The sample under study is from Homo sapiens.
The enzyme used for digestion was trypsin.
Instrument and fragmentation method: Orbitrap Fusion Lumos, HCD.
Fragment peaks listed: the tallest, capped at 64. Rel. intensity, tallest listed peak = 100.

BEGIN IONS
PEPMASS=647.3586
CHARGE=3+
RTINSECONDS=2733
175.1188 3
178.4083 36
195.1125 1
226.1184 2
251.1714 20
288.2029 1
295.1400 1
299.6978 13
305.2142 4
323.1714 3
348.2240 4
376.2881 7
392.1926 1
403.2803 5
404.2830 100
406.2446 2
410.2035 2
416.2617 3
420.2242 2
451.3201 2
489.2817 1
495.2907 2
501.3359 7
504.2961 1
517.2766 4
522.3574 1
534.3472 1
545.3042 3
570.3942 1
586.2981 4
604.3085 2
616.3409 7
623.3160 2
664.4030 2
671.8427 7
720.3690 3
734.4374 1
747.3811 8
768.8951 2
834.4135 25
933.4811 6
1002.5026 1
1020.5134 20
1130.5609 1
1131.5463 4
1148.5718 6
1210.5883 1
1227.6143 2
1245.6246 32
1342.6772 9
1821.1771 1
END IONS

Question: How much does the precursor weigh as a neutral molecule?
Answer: The m/z less the proton mass (1.00728), all multiplied by 3, is 1939.054 Da.

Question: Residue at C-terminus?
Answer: R (arginine).

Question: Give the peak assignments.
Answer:
| m/z | ion |
|---|---|
| 175.1188 | y1 |
| 195.1125 | int PP |
| 226.1184 | int PQ |
| 288.2029 | y2 |
| 305.2142 | intact tag |
| 323.1714 | int PPQ |
| 376.2881 | a1 |
| 404.2830 | b1 |
| 410.2035 | int PPQS |
| 416.2617 | y3 |
| 420.2242 | int PPPQ |
| 501.3359 | b2 |
| 517.2766 | int PPPPQ |
| 545.3042 | y4 |
| 570.3942 | a3 |
| 604.3085 | int PPPPQS |
| 616.3409 | y5 |
| 623.3160 | y11++ |
| 671.8427 | y12++ |
| 720.3690 | y13++ |
| 747.3811 | y6 |
| 768.8951 | y14++ |
| 834.4135 | y7 |
| 933.4811 | y8 |
| 1002.5026 | y9-H2O |
| 1020.5134 | y9 |
| 1130.5609 | y10-H2O |
| 1131.5463 | y10-NH3 |
| 1148.5718 | y10 |
| 1227.6143 | y11-H2O |
| 1245.6246 | y11 |
| 1342.6772 | y12 |

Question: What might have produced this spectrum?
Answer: (+304.21)-VPPPPQSVSMAEQLR
Reliability: high, 99%

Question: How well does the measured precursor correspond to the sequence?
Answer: That is an error of +0.9 ppm, since the calculated m/z is 647.3580.